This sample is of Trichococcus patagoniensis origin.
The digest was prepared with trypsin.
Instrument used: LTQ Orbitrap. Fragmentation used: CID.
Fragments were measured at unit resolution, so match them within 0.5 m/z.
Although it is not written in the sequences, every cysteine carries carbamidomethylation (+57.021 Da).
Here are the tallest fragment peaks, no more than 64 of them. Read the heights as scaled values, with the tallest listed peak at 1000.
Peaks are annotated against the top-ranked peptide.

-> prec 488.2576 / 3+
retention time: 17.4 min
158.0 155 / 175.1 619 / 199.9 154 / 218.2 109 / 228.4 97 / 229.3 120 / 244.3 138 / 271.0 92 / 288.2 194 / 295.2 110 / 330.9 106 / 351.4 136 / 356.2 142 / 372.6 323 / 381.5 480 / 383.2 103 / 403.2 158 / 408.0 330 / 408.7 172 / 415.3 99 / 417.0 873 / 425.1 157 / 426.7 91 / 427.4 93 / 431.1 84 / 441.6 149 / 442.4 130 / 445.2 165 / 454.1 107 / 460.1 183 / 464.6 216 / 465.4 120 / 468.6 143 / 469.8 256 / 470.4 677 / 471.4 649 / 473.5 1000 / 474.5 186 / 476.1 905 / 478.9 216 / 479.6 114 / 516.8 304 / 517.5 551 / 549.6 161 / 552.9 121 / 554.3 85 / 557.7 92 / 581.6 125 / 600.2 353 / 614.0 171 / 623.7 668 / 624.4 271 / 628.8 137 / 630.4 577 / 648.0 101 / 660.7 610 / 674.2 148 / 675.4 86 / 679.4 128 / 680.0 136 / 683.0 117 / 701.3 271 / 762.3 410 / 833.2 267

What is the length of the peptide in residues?
14 amino acid residues.

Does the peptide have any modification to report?
Yes, it has oxidation on M3.

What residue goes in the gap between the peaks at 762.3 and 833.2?
The spacing comes out at 70.9. That corresponds to alanine (A), residue mass 71.0.

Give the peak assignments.
218.2 → y2
351.4 → y7 2+
381.5 → b7 2+
417.0 → b8 2+
460.1 → y4
473.5 → b9 2+
623.7 → b12 2+
630.4 → y6
660.7 → y12 2+
701.3 → y7
762.3 → b7
833.2 → b8

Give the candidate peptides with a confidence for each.
AAM[Oxidation]KNETALGLEAK
Confidence in the match: 99%

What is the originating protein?
Adenylate kinase (adk, A0A2T5IP74), residues 38 to 51.

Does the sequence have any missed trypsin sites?
Yes, 1; the enzyme did not cut after K4.